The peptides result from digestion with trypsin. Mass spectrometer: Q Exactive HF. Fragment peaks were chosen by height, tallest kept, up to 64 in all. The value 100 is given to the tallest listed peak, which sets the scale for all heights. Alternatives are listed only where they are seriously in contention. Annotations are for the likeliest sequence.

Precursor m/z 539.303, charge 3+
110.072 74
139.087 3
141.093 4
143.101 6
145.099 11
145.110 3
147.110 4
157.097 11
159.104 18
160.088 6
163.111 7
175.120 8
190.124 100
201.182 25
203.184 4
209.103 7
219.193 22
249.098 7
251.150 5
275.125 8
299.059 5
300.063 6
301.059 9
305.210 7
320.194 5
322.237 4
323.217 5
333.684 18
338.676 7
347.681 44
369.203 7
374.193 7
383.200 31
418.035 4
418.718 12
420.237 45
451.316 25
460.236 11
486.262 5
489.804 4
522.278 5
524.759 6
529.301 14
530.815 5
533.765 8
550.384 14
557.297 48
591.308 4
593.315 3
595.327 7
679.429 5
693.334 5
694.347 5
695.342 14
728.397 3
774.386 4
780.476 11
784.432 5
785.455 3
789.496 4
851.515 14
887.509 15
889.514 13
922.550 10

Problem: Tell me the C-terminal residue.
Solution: K (lysine).

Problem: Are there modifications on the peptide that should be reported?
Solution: Yes, the peptide is modified: an iTRAQ 8-plex tag on the N-terminus and an iTRAQ 8-plex tag on K9.

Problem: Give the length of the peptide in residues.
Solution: The peptide has 9 residues.

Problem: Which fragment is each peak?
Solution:
m/z 110.07: immonium H
m/z 209.10: internal-HA
m/z 275.13: internal-HH
m/z 305.21: whole tag
m/z 338.68: b(3)-H2O²⁺
m/z 347.68: b(3)²⁺
m/z 374.19: b(4)-H2O²⁺
m/z 383.20: b(4)²⁺
m/z 418.72: b(5)²⁺
m/z 420.24: b(1)
m/z 451.32: y(1)
m/z 460.24: b(6)-H2O²⁺
m/z 524.76: b(7)-H2O²⁺
m/z 529.30: a(2)
m/z 533.77: b(7)²⁺
m/z 550.38: y(2)
m/z 557.30: b(2)
m/z 679.43: y(3)
m/z 694.35: b(3)
m/z 780.48: y(4)
m/z 851.52: y(5)
m/z 922.55: y(6)

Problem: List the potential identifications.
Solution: [iTRAQ8plex]-DHHAATEVK[iTRAQ8plex] 99%

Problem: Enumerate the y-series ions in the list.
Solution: y1, y2, y3, y4, y5 and y6.

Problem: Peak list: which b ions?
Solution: b1, b2, b3, b4, b5 and b7.

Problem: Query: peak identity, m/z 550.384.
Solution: That peak, m/z 550.384, is y(2): the last 2 residues (VK), charge 1+.